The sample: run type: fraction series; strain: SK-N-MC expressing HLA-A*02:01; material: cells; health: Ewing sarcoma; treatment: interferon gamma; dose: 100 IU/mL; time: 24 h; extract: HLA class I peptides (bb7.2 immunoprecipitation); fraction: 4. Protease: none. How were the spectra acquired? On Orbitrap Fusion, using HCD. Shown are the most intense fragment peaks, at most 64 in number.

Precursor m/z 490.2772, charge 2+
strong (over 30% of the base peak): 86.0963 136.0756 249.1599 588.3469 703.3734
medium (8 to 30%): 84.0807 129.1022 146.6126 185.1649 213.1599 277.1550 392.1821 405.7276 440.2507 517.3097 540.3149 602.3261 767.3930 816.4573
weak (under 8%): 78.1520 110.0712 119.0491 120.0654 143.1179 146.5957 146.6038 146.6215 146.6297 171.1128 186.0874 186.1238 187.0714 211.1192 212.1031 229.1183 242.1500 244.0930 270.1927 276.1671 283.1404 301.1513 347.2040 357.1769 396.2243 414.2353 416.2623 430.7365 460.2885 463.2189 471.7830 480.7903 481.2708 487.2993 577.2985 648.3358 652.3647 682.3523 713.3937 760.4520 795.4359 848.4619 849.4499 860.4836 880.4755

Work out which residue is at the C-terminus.
It is threonine (T).

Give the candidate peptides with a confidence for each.
VLDGKIYAT, 90%

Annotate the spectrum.
120.0654 y1
652.3647 y6
767.3930 y7
880.4755 y8
213.1599 b2
860.4836 b8
185.1649 a2
481.2708 p-H2O²⁺
301.1513 int DGK
414.2353 int LDGK
84.0807 imm. K-NH3
86.0963 imm. L/I
136.0756 imm. Y
Another precursor seems to contribute: YLDAGLART, 2+, precursor 490.26. Ions: y2 276.1671, b2 277.1550, y3 347.2040, b3 392.1821, y4 460.2885, b4 463.2189, y5 517.3097, y6 588.3469, y7 703.3734, y8 816.4573